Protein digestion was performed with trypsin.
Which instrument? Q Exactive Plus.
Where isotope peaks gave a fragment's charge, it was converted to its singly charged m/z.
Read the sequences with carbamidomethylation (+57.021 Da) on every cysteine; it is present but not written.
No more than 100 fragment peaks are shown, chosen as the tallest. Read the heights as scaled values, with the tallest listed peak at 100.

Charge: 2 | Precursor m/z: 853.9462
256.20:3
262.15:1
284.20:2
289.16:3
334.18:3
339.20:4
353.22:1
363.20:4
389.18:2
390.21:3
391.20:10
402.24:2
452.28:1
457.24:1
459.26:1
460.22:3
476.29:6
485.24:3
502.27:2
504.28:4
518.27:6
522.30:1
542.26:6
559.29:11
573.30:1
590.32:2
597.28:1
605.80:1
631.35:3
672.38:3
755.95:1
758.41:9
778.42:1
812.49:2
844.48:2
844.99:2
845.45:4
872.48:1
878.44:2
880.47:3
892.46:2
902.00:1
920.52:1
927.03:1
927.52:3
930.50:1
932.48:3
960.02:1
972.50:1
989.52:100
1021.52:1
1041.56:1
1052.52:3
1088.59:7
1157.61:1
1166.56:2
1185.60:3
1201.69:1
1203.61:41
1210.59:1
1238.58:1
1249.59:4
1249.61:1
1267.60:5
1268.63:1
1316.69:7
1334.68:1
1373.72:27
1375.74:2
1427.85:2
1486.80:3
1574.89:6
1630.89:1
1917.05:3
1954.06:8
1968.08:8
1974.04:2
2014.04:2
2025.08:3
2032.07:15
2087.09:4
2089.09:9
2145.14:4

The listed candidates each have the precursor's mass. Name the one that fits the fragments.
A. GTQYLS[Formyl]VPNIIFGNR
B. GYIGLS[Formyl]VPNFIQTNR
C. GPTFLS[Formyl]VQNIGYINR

Option B: GYIGLS[Formyl]VPNFIQTNR.

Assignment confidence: fairly high, 90%
What each peak is:
| m/z | ion |
|---|---|
| 284.20 | IGL internal |
| 334.18 | b3 |
| 363.20 | a4 |
| 390.21 | y3 |
| 391.20 | b4 |
| 457.24 | IQTN internal |
| 476.29 | a5 |
| 504.28 | b5 |
| 518.27 | y4 |
| 631.35 | y5 |
| 778.42 | y6 |
| 892.46 | y7 |
| 972.50 | y8-17 |
| 989.52 | y8 |
| 1088.59 | y9 |
| 1185.60 | y10-18 |
| 1203.61 | y10 |
| 1316.69 | y11 |
| 1373.72 | y12 |
| 1486.80 | y13 |